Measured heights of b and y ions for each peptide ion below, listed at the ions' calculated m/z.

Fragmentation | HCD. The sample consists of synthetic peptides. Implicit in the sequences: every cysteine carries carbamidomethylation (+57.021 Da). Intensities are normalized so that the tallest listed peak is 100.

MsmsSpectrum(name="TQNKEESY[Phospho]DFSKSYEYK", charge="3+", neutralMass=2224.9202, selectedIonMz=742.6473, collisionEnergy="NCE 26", ions=[(1322.49, 6, "b10"), (1175.43, 19, "b9"), (1051.51, 5, "y8"), (1040.41, 14, "b16^2"), (998.91, 100, "y15^2"), (958.88, 98, "b15^2"), (941.89, 25, "y14^2"), (904.44, 13, "y7"), (877.85, 29, "y13^2"), (817.41, 11, "y6"), (813.32, 20, "y12^2"), (748.80, 18, "y11^2"), (730.34, 14, "b6"), (705.27, 12, "b11^2"), (689.31, 23, "y5"), (601.29, 5, "b5"), (588.22, 9, "b9^2"), (526.26, 31, "y8^2"), (472.25, 3, "b4"), (452.72, 6, "y7^2"), (344.16, 4, "b3"), (310.18, 82, "y2"), (230.11, 37, "b2"), (147.11, 23, "y1")])

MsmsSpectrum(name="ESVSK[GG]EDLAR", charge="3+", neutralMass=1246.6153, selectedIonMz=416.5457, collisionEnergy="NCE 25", ions=[(932.48, 7, "y7"), (845.45, 4, "y6"), (603.31, 88, "y5"), (559.79, 6, "y9^2"), (516.28, 13, "y8^2"), (474.27, 100, "y4"), (466.74, 60, "y7^2"), (423.23, 35, "y6^2"), (359.24, 65, "y3"), (246.16, 58, "y2"), (237.64, 3, "y4^2"), (217.08, 6, "b2"), (180.12, 6, "y3^2"), (175.12, 17, "y1")])

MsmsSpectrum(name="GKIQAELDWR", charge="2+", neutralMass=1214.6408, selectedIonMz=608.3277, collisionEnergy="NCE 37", ions=[(1030.53, 15, "y8"), (917.45, 21, "y7"), (855.46, 1, "b8"), (789.39, 23, "y6"), (718.35, 7, "y5"), (589.31, 7, "y4"), (476.23, 4, "y3"), (427.27, 1, "b4"), (361.20, 100, "y2"), (314.18, 1, "b6^2"), (299.21, 15, "b3"), (186.12, 41, "b2"), (175.12, 12, "y1")])

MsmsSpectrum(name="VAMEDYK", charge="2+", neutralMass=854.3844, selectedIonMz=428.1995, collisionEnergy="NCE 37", ions=[(756.32, 16, "y6"), (685.29, 16, "y5"), (554.25, 14, "y4"), (425.20, 23, "y3"), (310.18, 100, "y2"), (171.11, 22, "b2"), (147.11, 38, "y1")])

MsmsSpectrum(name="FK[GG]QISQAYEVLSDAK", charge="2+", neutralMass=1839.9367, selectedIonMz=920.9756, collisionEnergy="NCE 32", ions=[(1451.74, 55, "y13"), (1323.68, 54, "y12"), (1210.59, 100, "y11"), (1209.59, 6, "b9"), (1123.56, 20, "y10"), (1080.55, 6, "b8"), (995.50, 41, "y9"), (924.47, 29, "y8"), (917.48, 9, "b7"), (847.44, 11, "y14^2"), (846.45, 11, "b6"), (761.40, 29, "y7"), (718.39, 8, "b5"), (632.36, 38, "y6"), (631.36, 22, "b4"), (605.30, 4, "b9^2"), (533.29, 53, "y5"), (518.27, 69, "b3"), (420.21, 49, "y4"), (390.21, 47, "b2"), (333.18, 15, "y3"), (218.15, 30, "y2"), (147.11, 12, "y1")])

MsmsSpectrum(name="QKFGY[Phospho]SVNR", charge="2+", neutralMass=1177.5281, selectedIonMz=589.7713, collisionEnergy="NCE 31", ions=[(922.38, 100, "y7"), (775.31, 67, "y6"), (718.29, 12, "y5"), (525.74, 12, "y8^2"), (475.26, 18, "y4"), (461.69, 13, "y7^2"), (404.23, 5, "b3"), (388.23, 4, "y3"), (289.16, 9, "y2"), (257.16, 3, "b2"), (175.12, 8, "y1")])

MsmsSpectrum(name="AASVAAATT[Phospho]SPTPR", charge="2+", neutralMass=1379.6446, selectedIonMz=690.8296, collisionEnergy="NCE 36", ions=[(1052.48, 37, "y10"), (557.30, 85, "y5"), (471.26, 19, "b6"), (470.27, 79, "y4"), (400.22, 26, "b5"), (329.18, 36, "b4"), (272.17, 29, "y2"), (230.11, 100, "b3"), (175.12, 59, "y1"), (143.08, 78, "b2")])